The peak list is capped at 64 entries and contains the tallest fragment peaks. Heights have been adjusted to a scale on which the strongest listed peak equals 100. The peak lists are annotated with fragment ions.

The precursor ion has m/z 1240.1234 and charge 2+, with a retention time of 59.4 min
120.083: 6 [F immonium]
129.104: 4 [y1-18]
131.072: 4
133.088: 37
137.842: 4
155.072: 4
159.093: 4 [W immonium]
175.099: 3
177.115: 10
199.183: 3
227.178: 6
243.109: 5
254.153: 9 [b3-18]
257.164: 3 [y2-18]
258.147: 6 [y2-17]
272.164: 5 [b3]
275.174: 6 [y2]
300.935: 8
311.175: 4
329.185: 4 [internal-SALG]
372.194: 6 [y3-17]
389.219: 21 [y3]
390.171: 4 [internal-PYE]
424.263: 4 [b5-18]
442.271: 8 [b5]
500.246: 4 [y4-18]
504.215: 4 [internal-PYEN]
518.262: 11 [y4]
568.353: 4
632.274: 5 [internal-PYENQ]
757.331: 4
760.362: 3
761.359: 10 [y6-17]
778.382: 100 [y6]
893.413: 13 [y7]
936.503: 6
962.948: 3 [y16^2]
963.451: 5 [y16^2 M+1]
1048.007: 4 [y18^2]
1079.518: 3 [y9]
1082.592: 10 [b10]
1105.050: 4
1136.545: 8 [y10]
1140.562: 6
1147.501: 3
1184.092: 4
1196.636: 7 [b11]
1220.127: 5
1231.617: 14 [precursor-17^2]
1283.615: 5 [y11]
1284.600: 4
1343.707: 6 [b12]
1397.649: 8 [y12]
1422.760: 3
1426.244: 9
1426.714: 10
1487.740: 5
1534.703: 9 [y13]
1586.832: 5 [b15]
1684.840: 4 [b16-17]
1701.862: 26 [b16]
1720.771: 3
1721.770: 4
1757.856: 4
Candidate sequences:
#1 ISALGLGFWHNFGSVDPYENQK: confident, 99%
Modifications: none | Molecular formula: C115H163N29O33 | Mass error: +14.3 ppm | Matched intensity: 67% | Bond coverage: 14 of 21 | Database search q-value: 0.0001 | Measured neutral mass: 2478.232 Da | Residues the ladder does not order: I1-A3, G7-W9, S14-V15, P17-Y18, Q21-K22

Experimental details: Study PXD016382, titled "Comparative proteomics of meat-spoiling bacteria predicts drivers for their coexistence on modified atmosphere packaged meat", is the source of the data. Recorded for this sample: material: bacterial cells; medium: meat simulation medium; time: exponential growth phase. Protein cleavage by trypsin. Measured on Q Exactive HF-X (HCD).